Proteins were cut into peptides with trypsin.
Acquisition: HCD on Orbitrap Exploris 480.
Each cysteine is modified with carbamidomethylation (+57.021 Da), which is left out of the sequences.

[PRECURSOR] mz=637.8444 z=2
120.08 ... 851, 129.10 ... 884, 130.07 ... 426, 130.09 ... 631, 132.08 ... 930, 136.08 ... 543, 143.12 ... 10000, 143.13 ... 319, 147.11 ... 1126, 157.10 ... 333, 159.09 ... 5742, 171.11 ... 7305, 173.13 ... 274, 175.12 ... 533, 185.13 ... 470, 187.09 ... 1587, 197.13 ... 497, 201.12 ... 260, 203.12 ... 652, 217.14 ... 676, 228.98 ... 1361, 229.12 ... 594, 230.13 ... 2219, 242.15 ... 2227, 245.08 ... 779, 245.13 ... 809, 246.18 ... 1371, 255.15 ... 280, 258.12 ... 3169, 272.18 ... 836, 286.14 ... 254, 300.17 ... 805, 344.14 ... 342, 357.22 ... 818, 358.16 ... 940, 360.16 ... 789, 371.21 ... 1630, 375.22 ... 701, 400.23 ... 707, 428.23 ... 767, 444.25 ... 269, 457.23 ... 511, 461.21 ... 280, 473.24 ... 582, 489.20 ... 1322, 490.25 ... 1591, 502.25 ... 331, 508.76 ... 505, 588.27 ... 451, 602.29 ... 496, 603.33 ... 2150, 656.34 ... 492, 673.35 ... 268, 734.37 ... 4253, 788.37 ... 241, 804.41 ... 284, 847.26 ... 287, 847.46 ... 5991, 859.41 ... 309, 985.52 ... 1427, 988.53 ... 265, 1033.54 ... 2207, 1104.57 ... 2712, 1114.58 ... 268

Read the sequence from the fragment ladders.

Precursor record: m/z 637.8444 | charge 2+ | neutral mass 1273.674 Da.

y fragments, read from the C-terminus, starting with one water and one proton (19.018):
y1 147.11: +128.09 = K
y2 246.18: +99.07 = V
y3 375.22: +129.04 = E
y4 490.25: +115.03 = D
y5 603.33: +113.08 = L/I
y6 734.37: +131.04 = M
y7 847.46: +113.09 = L/I
y8 1033.54: +186.08 = W
y9 1104.57: +71.03 = A
MH+ - last y ion: 170.11 = perhaps A + V, or G + L/I (order unknown)

b ions: N-terminus first, starting mass one proton (1.007):
b2 171.11: +170.10 = perhaps A + V, or G + L/I (order unknown)
b3 242.15: +71.04 = A
b4 428.23: +186.08 = W

Together the steps give [170.10 Da]AWLMLDEVK, with each open stretch written as its mass. L stands for leucine or isoleucine, which have the same mass.

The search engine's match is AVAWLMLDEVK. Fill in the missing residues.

AV accounts for the 170.10 gap (calc. 170.106).
Peptide mass: 1273.674 Da (calculated).

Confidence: 99%
Peaks accounted for: y1 +K (147.11) | y2 +V (246.18) | y3 +E (375.22) | y4 +D (490.25) | y5 +L (603.33) | y6 +M (734.37) | y7 +L (847.46) | y8 +W (1033.54) | y9 +A (1104.57) | b2 +AV (171.11) | b3 +A (242.15) | b4 +W (428.23) | y1-H2O (129.10) | y1-NH3 (130.09) | y3-H2O (357.22) | y8-NH3²⁺ (508.76) | a2 (143.12) | a4 (400.23) | int. LD-CO (201.12) | int. LM-CO (217.14) | int. LD (229.12) | int. AW-CO (230.13) | int. DE (245.08) | int. LM (245.13) | int. AW (258.12) | int. WL-CO (272.18) | int. WL (300.17) | int. DEV (344.14) | int. LDE (358.16) | int. MLD (360.16) | int. AWL (371.21) | int. LDEV (457.23) | int. LMLD (473.24) | int. MLDE (489.20) | int. AWLM (502.25) | imm. W (159.09)